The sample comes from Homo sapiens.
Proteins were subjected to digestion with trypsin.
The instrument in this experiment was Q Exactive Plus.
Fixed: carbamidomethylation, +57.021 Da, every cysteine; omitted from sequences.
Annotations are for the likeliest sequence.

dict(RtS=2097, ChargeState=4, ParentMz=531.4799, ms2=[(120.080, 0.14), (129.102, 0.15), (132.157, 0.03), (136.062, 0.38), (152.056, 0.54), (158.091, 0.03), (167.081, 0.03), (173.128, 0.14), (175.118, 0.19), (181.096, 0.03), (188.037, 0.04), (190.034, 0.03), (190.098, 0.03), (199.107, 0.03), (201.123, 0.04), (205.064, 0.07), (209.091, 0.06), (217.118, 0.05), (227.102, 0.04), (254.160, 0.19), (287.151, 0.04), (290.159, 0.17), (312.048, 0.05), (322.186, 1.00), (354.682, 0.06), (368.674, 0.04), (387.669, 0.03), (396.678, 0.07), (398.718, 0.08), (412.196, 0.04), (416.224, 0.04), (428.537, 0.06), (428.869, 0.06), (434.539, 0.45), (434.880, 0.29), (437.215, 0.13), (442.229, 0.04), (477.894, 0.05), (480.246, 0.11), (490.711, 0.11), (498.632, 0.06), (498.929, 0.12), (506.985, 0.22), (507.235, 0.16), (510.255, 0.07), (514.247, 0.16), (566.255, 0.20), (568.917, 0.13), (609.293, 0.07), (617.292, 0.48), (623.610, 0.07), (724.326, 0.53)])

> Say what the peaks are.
[(175.118, "y1"), (322.186, "y2"), (437.215, "y3"), (566.255, "y4"), (396.678, "y6++"), (254.160, "b2"), (609.293, "b5"), (724.326, "b6"), (514.247, "b8++"), (158.091, "y1-NH3"), (387.669, "y6-H2O++"), (617.292, "b10-H3PO4++"), (506.985, "p-H3PO4++++"), (199.107, "int. PE-CO"), (209.091, "int. PE-H2O"), (227.102, "int. PE"), (120.080, "immonium F"), (507.235, "p-H3PO4++++ 13C")]

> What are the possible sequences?
RPPEEDFRHS[Phospho]PEEDFR, 99%